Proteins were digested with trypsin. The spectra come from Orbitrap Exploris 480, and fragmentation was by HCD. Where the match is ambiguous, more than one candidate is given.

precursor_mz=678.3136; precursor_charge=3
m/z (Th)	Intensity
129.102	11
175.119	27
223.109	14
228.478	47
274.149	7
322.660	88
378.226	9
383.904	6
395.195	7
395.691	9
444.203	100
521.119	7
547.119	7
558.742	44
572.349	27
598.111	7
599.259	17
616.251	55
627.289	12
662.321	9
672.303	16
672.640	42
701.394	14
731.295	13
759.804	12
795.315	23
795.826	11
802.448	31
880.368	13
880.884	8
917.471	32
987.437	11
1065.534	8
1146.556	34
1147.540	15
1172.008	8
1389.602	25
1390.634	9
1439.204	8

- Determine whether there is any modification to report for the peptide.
  Negative.

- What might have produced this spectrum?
  RSREDAGDNDDTEGAIGVR - confident

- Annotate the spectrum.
  175.119 (y1); 322.660 (b5^2); 444.203 (b8^2); 558.742 (b10^2); 572.349 (y6); 616.251 (b11^2); 627.289 (b5-NH3); 672.303 (precursor-H2O^3); 672.640 (precursor-NH3^3); 701.394 (y7); 731.295 (b13^2); 759.804 (b14^2); 795.315 (b15^2); 802.448 (y8); 880.368 (b17^2); 917.471 (y9); 1146.556 (y11); 1389.602 (y14)

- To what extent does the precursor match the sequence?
  The calculated m/z equals 678.3141; accordingly, the error equals -0.8 ppm.